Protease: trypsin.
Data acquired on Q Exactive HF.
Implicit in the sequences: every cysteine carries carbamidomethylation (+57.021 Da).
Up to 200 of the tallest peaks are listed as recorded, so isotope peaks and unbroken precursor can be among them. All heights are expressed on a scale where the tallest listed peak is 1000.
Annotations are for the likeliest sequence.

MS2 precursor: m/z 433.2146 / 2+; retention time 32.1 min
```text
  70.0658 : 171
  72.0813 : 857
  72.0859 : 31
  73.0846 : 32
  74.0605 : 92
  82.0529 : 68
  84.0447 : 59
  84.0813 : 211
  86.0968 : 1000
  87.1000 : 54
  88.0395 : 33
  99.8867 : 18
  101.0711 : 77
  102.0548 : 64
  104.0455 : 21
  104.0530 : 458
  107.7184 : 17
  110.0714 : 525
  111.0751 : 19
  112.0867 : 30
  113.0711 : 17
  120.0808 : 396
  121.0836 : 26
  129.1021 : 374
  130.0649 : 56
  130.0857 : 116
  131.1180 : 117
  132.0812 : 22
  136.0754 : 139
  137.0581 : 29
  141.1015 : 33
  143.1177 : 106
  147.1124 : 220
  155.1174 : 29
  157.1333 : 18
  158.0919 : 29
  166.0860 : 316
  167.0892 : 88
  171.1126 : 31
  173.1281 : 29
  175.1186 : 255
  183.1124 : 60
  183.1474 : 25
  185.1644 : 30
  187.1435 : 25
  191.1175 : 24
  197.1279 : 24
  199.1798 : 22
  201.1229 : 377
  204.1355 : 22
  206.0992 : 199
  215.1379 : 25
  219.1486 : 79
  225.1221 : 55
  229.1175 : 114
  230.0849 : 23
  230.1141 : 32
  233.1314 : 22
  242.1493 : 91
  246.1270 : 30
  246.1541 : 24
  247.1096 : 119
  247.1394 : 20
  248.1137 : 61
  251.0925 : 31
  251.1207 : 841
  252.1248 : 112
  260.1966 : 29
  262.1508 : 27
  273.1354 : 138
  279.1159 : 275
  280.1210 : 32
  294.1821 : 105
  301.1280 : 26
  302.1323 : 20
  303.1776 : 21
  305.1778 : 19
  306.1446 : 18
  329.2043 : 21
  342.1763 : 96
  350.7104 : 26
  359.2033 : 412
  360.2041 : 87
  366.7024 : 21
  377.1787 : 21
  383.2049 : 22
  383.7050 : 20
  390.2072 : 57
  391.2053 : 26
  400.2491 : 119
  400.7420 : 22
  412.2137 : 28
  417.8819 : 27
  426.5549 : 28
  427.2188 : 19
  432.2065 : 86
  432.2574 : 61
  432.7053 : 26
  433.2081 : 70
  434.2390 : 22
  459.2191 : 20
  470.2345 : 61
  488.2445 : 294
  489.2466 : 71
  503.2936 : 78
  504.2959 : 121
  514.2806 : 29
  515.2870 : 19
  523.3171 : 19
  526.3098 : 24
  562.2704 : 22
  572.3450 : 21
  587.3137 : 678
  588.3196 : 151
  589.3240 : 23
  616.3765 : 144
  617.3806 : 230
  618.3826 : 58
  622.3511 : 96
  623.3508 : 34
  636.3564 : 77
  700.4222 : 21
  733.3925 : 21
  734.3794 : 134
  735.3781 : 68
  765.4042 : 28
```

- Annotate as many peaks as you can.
  72.0813 is Imm-V; 251.1207 is a2; 587.3137 is y5; 104.0530 is Imm-M; 359.2033 is y3; 120.0808 is Imm-F; 201.1229 is internal-VE-28; 488.2445 is y4; 279.1159 is b2; 175.1186 is y1; 70.0658 is Imm-P; 588.3196 is y5+i; 734.3794 is y6; 229.1175 is internal-VE; 252.1248 is a2+i; 342.1763 is y3-17; 360.2041 is y3+i; 489.2466 is y4+i; 735.3781 is y6+i; 102.0548 is Imm-E; 470.2345 is y4-18; 84.0447 is Imm-E-18; 73.0846 is Imm-V+i; 280.1210 is b2+i; 112.0867 is Imm-R-17; 158.0919 is y1-17; 262.1508 is y2; 121.0836 is Imm-F+i; 589.3240 is y5+2i

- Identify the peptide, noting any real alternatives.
  MFVEPSR
Conf.: confident, 99%

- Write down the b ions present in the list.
  b2.

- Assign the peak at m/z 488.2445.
  The annotation at m/z 488.2445 is y4, which stands for the last 4 residues (EPSR), charge 1+.